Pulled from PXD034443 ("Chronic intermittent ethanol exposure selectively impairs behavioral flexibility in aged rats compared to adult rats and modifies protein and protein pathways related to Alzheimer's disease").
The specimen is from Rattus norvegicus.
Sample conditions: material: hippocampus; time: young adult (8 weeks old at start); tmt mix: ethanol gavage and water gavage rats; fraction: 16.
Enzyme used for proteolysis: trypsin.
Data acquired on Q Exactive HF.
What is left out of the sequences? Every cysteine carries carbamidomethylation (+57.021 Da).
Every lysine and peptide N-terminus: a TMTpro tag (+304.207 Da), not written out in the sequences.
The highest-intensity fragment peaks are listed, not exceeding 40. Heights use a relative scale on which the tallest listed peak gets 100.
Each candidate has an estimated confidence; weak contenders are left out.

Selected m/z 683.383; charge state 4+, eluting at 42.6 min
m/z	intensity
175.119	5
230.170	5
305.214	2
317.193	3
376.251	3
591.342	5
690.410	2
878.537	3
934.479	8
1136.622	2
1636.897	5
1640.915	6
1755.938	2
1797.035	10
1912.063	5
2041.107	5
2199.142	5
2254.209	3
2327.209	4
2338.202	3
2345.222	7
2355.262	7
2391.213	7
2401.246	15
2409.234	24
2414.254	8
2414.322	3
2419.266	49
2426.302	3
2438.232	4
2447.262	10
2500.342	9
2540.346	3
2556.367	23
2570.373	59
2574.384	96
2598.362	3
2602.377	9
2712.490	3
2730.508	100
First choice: ATNVEDVKEEEKEAAR
Confidence: very strong, 99%
Modified residues: only the fixed ones | Elemental formula: C98[13C]21H199N25[15N]6O40 | Explained intensity: 31% | Bonds covered: 10 of 15 | Protein's organism: Rattus norvegicus | Measured neutral mass: 2729.503 Da | Residues the ladder does not order: V7-E9, K12-E13
Peak annotations: 175.12 [y1+]; 317.19 [y3+]; 878.54 [y5+]; 1136.62 [y7+]; 1797.04 [y10+]; 1912.06 [y11+]; 2041.11 [y12+]; 2254.21 [y14+]; 2355.26 [y15+]; 376.25 [b1+]; 591.34 [b3+]; 690.41 [b4+]; 934.48 [b6+]; 2414.32 [b13+]; 2730.51 [precursor+]; 305.21 [cleaved tag]